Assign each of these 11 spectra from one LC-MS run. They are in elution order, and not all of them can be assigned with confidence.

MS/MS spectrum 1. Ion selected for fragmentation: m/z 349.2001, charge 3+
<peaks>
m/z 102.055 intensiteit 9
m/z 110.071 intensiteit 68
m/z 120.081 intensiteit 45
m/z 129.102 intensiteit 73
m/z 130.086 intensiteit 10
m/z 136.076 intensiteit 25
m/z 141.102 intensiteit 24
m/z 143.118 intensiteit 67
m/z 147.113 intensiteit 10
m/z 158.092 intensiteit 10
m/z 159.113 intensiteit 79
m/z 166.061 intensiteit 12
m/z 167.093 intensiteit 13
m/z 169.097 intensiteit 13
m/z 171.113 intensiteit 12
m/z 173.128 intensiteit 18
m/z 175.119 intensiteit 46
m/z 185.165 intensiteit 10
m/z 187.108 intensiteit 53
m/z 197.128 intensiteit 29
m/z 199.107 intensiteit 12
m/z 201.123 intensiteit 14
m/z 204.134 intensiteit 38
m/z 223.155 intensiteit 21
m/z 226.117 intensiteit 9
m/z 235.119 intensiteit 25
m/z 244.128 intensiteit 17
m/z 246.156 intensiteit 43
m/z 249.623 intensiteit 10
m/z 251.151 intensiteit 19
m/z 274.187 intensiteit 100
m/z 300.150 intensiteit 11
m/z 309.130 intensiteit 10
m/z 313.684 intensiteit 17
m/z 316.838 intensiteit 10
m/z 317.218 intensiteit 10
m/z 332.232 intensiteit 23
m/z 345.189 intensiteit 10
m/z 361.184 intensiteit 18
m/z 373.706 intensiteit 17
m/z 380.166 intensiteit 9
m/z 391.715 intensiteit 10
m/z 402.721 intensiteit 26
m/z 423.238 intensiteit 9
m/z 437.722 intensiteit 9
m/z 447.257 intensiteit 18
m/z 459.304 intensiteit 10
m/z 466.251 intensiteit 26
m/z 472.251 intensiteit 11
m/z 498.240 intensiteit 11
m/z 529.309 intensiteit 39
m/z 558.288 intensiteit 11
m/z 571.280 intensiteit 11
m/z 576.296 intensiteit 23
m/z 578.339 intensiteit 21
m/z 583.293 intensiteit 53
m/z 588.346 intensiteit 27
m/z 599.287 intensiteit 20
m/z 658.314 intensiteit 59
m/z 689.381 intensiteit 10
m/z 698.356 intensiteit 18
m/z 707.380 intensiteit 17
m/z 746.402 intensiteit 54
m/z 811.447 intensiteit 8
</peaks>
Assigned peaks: immonium E = 102.055, y1-H2O = 129.102, y1-NH3 = 130.086, y1 = 147.113, a2 = 173.128, b2 = 201.123, y2 = 332.232, y5++ = 345.189, y6++ = 373.706, y7++ = 423.238, y3 = 447.257, y4-H2O = 558.288, y4 = 576.296, y5 = 689.381, y6 = 746.402
Candidate sequences:
1. LSVGLEDK(cam)K: speculative
2. LSVGLED(cam)KK: speculative

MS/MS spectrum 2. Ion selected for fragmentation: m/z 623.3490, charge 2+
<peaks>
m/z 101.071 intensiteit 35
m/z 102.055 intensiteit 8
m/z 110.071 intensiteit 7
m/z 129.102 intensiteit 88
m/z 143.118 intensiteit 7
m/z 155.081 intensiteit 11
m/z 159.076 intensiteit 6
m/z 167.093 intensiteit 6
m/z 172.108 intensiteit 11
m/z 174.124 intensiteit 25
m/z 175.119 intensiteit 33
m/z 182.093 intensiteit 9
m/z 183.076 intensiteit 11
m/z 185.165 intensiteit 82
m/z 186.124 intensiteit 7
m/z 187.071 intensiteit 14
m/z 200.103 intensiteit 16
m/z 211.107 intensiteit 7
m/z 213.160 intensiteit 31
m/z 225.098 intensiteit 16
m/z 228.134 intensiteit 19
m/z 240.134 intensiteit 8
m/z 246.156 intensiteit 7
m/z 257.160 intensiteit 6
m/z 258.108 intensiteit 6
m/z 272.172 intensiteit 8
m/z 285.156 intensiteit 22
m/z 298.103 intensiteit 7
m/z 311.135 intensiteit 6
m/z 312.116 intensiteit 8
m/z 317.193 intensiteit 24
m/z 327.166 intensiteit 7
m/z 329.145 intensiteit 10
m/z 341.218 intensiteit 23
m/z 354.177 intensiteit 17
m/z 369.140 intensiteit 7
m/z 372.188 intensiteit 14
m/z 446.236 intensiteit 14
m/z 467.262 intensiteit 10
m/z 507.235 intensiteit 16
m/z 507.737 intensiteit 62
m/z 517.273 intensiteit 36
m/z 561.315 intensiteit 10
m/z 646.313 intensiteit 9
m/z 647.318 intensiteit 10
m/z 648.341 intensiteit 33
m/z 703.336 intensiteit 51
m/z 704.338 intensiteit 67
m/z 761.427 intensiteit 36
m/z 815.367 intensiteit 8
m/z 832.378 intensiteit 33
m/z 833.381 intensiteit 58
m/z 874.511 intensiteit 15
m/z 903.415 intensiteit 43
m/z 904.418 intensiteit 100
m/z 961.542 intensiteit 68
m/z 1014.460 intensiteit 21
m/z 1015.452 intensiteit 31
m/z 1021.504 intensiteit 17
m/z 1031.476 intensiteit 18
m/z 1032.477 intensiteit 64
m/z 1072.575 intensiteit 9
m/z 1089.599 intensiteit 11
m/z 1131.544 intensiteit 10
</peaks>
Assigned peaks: y1 = 175.119, b2 = 186.124, b3-H2O = 354.177, b3 = 372.188, b4-H2O = 467.262, y5 = 648.341, y6 = 761.427, y7 = 874.511
Candidate sequences:
1. KGE(cam)IIVSWTR: tentative

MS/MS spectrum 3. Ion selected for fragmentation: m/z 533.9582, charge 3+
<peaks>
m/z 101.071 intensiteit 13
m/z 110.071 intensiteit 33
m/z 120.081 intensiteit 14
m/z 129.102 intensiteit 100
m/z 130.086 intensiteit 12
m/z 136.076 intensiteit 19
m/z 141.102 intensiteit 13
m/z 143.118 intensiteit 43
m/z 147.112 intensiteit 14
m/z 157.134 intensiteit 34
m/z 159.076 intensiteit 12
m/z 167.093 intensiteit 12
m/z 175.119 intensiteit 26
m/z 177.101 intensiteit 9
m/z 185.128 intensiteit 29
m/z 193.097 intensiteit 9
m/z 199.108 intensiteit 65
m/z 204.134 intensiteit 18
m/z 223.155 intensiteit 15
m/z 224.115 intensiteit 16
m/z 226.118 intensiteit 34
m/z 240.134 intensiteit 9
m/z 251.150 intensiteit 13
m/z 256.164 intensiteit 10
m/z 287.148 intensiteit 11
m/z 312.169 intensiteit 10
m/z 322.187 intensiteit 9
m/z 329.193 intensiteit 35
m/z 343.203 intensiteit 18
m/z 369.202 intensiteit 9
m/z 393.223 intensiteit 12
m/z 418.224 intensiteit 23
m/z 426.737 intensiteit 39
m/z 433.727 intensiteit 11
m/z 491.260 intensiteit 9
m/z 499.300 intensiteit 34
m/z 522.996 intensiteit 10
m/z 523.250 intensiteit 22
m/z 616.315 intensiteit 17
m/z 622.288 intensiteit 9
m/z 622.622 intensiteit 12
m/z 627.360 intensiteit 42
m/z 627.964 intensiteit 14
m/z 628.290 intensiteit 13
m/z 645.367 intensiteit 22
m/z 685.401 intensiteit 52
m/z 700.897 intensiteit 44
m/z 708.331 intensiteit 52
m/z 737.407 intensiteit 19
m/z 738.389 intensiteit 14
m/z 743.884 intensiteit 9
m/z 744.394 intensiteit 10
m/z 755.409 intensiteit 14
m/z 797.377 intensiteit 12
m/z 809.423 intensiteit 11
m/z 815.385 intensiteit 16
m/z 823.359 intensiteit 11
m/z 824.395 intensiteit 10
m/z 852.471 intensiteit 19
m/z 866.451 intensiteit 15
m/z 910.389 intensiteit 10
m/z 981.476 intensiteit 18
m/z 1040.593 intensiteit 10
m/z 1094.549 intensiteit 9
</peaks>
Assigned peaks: immonium Q = 101.071, immonium H = 110.071, y1-H2O = 129.102, y1-NH3 = 130.086, y1 = 147.112, a2 = 157.134, b2 = 185.128, b3 = 256.164, y7++ = 433.727, y10++ = 616.315, y13++ = 743.884, y7 = 866.451, y8 = 981.476, y9 = 1094.549
Candidate sequences:
1. IAAIHIDPATH(cam)QQK: fair

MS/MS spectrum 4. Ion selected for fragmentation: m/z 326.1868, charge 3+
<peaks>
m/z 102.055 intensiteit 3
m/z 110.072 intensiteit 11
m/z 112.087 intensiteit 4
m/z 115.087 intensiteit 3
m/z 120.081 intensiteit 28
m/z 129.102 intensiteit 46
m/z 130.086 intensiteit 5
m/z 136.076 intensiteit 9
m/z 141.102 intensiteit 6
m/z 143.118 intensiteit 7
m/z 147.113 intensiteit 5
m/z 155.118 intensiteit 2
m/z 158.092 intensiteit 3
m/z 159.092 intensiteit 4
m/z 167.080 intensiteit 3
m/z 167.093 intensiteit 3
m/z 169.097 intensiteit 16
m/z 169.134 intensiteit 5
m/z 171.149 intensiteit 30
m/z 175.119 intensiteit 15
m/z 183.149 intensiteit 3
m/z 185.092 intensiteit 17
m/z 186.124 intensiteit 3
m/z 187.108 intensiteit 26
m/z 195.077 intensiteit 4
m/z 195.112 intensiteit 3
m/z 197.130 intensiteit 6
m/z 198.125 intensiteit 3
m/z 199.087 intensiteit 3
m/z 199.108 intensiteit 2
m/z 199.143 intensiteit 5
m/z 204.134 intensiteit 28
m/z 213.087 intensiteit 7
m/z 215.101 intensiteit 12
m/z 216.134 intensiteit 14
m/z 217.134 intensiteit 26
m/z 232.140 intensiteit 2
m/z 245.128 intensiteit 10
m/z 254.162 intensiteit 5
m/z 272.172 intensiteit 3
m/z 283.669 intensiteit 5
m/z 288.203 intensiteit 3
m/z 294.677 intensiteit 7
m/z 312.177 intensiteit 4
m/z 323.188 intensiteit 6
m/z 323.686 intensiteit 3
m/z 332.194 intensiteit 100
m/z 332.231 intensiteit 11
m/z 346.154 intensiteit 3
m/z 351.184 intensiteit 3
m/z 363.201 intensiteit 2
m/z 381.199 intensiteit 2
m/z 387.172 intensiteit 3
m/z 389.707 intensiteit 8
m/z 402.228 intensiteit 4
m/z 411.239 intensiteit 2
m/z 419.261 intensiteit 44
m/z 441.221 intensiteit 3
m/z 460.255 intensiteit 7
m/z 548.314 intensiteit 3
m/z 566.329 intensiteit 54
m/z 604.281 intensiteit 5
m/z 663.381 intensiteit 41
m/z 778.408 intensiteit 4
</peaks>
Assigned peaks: immonium F = 120.081, y1-H2O = 129.102, y1-NH3 = 130.086, y1 = 147.113, a2 = 171.149, int DP-CO = 185.092, int VD-CO = 187.108, b2 = 199.143, int DP = 213.087, int VD = 215.101, int PF-CO = 217.134, int PF = 245.128, y4++ = 283.669, y5-H2O++ = 323.188, y5++ = 332.194, y2 = 332.231, y6-NH3++ = 381.199, y6++ = 389.707, y3 = 419.261, y4-H2O = 548.314, y4 = 566.329, y5 = 663.381, y6 = 778.408
Candidate sequences:
1. VVDPFSK(cam)K: tentative
2. VVDPFSKK(cam): speculative

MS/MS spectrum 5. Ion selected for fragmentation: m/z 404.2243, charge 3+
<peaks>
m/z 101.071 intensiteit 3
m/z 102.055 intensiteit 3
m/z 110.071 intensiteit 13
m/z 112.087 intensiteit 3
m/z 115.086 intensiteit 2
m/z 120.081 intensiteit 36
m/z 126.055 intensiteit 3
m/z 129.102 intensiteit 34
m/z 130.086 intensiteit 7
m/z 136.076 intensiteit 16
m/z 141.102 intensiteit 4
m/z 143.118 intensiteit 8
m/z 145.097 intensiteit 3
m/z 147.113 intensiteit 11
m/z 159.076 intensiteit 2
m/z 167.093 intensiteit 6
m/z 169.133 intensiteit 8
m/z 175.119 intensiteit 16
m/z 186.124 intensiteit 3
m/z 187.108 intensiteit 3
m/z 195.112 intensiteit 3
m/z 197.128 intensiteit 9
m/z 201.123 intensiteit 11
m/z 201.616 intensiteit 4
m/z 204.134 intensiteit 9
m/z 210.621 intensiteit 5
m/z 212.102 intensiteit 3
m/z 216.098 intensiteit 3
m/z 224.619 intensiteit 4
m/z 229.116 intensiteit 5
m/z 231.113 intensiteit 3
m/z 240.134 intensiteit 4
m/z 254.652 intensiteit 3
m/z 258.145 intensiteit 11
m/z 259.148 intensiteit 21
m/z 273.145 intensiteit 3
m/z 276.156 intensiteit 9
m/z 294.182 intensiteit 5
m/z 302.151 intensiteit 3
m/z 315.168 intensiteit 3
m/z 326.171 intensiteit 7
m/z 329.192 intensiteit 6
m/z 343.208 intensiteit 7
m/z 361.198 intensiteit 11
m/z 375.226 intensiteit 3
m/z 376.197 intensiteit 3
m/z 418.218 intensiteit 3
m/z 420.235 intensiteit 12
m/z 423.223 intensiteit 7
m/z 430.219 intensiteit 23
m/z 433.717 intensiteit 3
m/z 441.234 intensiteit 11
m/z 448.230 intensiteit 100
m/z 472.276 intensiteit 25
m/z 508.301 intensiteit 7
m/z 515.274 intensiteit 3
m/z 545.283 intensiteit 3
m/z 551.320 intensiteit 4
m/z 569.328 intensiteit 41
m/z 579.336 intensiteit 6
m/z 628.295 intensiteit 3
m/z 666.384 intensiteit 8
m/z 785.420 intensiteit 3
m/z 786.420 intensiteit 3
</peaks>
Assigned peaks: immonium E = 102.055, immonium R-NH3 = 112.087, immonium F = 120.081, y1-H2O = 129.102, y1-NH3 = 130.086, y1 = 147.113, int PV-CO = 169.133, int PP = 195.112, int PV = 197.128, int VE-CO = 201.123, b3++ = 224.619, int VE = 229.116, y2-H2O = 258.145, b4++ = 273.145, y2 = 276.156, int PPV = 294.182, int PVE = 326.171, b2 = 361.198, y3 = 375.226, a3 = 420.235, int PPVE = 423.223, b3-H2O = 430.219, b3 = 448.230, y4 = 472.276, b4 = 545.283, y5-H2O = 551.320, y5 = 569.328, y6 = 666.384
Candidate sequences:
1. (cam)-RFSPPPPVEK: fair

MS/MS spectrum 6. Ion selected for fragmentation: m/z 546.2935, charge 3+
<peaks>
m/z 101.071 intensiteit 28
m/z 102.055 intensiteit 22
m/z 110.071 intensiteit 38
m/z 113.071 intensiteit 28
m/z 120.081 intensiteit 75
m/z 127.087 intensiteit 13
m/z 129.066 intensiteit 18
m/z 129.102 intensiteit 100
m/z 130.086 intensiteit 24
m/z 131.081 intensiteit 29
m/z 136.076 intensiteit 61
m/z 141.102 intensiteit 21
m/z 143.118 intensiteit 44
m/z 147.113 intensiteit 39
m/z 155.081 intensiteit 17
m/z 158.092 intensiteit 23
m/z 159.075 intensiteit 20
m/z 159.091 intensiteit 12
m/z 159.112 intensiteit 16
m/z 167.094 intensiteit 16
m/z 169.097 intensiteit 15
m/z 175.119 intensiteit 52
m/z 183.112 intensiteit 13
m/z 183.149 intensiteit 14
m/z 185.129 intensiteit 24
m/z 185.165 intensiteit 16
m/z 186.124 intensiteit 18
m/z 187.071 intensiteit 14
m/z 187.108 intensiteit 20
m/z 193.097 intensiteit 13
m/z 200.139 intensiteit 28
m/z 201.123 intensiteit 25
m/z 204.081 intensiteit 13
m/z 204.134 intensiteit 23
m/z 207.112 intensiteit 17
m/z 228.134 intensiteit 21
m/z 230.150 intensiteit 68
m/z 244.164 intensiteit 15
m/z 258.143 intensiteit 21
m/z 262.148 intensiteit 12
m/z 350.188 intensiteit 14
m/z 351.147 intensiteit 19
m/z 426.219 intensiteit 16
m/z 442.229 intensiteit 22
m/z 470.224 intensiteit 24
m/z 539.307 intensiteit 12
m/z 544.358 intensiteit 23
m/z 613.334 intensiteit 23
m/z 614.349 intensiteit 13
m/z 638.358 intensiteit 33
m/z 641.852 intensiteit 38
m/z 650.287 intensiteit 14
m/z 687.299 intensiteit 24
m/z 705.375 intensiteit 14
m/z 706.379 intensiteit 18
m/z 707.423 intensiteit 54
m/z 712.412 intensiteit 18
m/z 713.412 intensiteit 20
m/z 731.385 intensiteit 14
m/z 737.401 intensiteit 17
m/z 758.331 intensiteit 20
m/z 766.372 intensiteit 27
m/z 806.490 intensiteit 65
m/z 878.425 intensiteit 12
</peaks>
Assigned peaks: no assignments
Candidate sequences: unassigned

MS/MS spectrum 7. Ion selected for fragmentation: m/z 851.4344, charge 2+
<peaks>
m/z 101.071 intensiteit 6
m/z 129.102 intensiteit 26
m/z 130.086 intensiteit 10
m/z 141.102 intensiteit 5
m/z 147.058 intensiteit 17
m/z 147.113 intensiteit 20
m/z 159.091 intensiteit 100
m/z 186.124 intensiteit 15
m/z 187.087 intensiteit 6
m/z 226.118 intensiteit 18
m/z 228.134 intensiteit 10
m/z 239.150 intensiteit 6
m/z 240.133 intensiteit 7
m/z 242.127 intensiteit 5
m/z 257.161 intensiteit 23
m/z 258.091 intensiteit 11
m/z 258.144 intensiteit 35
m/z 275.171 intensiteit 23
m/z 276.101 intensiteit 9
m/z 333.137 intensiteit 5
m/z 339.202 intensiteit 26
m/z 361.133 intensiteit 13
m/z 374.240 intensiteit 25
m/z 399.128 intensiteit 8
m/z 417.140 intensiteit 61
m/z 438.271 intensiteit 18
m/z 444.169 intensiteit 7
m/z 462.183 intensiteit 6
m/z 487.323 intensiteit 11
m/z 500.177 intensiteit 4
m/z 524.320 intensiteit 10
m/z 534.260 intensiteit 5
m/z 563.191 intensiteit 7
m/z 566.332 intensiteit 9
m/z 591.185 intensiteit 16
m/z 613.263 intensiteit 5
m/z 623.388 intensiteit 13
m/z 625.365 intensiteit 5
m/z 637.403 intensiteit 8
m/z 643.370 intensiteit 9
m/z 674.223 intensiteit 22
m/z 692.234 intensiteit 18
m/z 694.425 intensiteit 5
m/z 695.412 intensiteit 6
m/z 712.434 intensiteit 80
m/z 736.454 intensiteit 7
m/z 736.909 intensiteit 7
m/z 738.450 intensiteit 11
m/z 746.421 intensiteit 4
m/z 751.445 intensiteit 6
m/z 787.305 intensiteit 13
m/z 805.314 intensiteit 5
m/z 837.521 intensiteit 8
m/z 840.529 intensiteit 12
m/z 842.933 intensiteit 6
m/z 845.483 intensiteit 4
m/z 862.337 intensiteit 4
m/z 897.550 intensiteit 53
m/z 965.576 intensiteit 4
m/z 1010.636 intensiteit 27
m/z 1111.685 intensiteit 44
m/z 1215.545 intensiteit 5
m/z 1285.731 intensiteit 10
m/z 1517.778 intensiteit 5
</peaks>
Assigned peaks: no assignments
Candidate sequences: no confident match

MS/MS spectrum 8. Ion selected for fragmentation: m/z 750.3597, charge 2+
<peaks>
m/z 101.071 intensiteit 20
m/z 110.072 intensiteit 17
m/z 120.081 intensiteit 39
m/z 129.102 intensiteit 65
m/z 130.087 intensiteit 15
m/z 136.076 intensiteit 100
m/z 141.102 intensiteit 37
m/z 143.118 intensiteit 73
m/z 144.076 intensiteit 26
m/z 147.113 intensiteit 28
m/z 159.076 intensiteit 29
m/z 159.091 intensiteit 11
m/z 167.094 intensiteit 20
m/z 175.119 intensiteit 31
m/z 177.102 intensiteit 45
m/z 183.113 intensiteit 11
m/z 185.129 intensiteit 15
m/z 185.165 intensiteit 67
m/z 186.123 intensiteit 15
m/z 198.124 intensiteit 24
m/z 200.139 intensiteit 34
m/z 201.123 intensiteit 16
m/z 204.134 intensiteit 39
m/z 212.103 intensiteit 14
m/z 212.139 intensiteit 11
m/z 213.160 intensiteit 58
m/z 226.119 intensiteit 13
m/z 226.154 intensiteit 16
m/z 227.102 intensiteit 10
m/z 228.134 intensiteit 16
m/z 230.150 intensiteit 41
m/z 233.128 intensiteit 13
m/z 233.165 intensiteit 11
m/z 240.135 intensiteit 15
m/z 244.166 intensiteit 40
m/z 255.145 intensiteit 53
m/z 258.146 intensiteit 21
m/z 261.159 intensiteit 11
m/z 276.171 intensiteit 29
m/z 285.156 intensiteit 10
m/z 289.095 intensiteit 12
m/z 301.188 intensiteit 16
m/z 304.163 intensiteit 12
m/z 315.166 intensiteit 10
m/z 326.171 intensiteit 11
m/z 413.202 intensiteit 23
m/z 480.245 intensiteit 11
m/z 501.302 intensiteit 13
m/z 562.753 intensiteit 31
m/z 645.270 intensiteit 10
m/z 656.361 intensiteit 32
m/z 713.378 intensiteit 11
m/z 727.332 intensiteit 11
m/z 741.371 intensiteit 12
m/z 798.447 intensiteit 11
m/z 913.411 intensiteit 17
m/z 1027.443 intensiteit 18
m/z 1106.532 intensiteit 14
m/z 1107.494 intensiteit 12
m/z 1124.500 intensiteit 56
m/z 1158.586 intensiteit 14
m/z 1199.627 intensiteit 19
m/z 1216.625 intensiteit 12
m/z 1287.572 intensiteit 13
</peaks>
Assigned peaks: immonium F = 120.081, y1-H2O = 129.102, y1-NH3 = 130.087, immonium Y = 136.076, y1 = 147.113, a2 = 185.165, y2-H2O = 186.123, y2 = 204.134, b2 = 213.160, y3-H2O = 315.166, y4 = 480.245, y9++ = 562.753, y7 = 913.411, y8 = 1027.443, y9 = 1124.500, y10 = 1287.572
Candidate sequences:
1. VLYPND(cam)NFFEGK: fair

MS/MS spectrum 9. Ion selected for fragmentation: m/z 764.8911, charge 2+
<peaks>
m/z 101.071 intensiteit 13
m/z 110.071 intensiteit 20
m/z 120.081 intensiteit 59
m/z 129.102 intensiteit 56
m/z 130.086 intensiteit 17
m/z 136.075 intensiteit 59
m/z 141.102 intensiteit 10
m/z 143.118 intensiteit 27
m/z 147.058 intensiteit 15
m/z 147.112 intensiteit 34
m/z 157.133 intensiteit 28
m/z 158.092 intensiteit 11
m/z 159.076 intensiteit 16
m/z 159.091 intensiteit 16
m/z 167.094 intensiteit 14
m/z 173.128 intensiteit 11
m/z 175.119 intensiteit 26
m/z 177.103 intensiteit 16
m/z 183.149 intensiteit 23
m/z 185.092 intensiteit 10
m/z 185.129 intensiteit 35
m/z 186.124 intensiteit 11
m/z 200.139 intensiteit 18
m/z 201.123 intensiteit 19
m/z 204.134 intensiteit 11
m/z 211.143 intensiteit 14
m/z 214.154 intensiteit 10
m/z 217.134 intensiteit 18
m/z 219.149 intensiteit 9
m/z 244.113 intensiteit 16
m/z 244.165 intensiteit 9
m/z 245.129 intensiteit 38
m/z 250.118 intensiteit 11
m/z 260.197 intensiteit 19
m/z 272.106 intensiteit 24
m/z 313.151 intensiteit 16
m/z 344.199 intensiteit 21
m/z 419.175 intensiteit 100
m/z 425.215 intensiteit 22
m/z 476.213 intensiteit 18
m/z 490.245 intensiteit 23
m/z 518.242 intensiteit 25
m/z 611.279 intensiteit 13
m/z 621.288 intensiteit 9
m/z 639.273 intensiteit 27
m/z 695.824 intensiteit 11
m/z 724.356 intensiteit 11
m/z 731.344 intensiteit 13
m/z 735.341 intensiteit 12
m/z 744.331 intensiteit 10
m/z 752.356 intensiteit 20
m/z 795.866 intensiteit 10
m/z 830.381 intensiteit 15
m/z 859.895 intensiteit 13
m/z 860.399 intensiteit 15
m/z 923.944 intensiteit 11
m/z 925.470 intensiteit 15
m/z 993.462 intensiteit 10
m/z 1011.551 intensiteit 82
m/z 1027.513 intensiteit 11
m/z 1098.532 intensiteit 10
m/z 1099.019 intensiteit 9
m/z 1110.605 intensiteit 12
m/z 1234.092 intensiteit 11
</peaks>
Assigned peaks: immonium F = 120.081, y1-H2O = 129.102, y1-NH3 = 130.086, immonium Y = 136.075, a1 = 147.058, y1 = 147.112, a2 = 244.113, y2 = 260.197, b2 = 272.106, int PTN = 313.151, int PFV = 344.199, b3 = 419.175, int PTNY = 476.213, a4 = 490.245, b4 = 518.242, int PTNYY = 639.273, int PTNYYI = 752.356, b7 = 830.381, y8 = 1011.551
Candidate sequences:
1. (carb)-MPFVPTNYYILK: good

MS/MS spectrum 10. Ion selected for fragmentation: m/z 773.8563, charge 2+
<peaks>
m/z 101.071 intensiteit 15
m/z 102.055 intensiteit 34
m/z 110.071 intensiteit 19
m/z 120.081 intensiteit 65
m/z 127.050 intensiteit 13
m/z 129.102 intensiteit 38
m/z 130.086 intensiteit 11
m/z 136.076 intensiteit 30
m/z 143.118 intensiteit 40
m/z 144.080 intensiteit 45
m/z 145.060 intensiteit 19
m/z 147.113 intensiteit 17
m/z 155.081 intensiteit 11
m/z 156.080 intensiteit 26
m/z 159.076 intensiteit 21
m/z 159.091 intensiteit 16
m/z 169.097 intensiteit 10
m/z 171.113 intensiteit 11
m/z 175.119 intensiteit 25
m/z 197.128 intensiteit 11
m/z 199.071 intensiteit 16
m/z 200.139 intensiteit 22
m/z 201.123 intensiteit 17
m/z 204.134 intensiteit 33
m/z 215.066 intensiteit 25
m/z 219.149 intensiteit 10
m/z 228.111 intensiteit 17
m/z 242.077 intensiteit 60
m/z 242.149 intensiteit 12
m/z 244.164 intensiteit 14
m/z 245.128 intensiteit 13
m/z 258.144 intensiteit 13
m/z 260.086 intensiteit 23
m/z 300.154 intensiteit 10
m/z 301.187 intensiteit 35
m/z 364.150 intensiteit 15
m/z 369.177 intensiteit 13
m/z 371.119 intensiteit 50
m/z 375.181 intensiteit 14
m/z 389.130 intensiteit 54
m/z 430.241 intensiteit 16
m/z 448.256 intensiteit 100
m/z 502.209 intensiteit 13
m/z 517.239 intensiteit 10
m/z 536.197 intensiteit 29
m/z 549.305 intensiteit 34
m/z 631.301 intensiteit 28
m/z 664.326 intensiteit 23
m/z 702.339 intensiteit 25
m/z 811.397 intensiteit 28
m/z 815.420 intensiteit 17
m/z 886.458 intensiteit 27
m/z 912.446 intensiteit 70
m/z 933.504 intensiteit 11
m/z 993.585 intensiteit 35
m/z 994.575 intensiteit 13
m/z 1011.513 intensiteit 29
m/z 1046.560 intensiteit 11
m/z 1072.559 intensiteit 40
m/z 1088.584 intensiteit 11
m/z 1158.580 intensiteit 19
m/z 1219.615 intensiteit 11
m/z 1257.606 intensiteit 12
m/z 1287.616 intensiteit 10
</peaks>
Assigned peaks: immonium E = 102.055, immonium F = 120.081, y1-H2O = 129.102, y1-NH3 = 130.086, a1 = 145.060, y1 = 147.113, int VT = 201.123, y2 = 204.134, b2-H2O = 242.077, int PF = 245.128, b2 = 260.086, int SEF = 364.150, b3-H2O = 371.119, b3 = 389.130, y4 = 448.256, b4 = 536.197, y5 = 549.305, y6 = 664.326, y7 = 811.397, y8 = 912.446, y9 = 1011.513, y10 = 1158.580, y11 = 1287.616
Candidate sequences:
1. (cam)-DSEFVTFDTPFGK: tentative
2. D(cam)SEFVTFDTPFGK: speculative

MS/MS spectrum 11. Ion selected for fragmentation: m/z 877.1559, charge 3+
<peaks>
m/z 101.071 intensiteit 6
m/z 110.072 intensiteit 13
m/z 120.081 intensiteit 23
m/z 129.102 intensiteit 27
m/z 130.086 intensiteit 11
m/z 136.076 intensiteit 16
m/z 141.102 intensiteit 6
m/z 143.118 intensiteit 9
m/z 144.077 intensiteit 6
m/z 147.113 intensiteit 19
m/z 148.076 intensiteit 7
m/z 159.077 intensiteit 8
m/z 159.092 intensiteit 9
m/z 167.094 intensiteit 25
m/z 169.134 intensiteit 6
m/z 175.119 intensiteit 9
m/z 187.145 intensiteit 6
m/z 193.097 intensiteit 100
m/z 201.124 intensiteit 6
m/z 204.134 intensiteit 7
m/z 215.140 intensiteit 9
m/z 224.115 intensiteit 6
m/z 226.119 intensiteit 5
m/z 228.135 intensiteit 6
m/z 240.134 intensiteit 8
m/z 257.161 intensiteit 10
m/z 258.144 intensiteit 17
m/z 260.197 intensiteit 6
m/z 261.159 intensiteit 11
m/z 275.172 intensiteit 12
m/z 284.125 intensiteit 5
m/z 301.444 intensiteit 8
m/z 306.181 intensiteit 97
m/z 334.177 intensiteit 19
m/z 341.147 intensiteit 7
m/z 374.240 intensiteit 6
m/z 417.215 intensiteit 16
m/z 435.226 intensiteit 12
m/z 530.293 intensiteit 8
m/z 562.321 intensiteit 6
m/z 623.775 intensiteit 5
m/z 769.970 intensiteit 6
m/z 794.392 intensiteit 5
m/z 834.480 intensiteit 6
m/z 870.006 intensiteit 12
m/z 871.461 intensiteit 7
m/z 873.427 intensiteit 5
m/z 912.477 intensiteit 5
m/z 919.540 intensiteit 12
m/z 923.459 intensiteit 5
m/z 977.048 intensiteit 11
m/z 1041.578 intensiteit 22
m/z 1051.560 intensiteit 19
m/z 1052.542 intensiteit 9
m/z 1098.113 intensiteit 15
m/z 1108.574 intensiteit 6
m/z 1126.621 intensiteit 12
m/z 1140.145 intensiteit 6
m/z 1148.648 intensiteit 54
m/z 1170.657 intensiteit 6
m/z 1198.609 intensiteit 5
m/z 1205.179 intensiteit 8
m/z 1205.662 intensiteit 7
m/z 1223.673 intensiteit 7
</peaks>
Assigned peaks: immonium Q = 101.071, y1-H2O = 129.102, y1-NH3 = 130.086, immonium Y = 136.076, y1 = 147.113, int LT-CO = 187.145, a1 = 193.097, int LS = 201.124, int LT = 215.140, int VQ = 228.135, y2-H2O = 257.161, y2-NH3 = 258.144, y2 = 275.172, a2 = 306.181, b2 = 334.177, y3 = 374.240, b3-H2O = 417.215, b3 = 435.226, b4-H2O = 530.293, y5 = 562.321, y14++ = 769.970, y15++ = 834.480, y16++ = 870.006, b7-H2O = 873.427, y17++ = 919.540, y18++ = 977.048, y19++ = 1041.578, y20++ = 1098.113, y21-NH3++ = 1140.145, y21++ = 1148.648, y11 = 1170.657, y22++ = 1205.179
Candidate sequences:
1. (cam)-YLTLEDVAELVRPSPLTLSTVQK: fair

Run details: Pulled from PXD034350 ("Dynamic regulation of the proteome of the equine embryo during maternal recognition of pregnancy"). Sample: Equus caballus. Conditions of this sample: material: embryo (conceptus). Digested with trypsin. Fragment spectra were generated by HCD and measured on Q Exactive HF.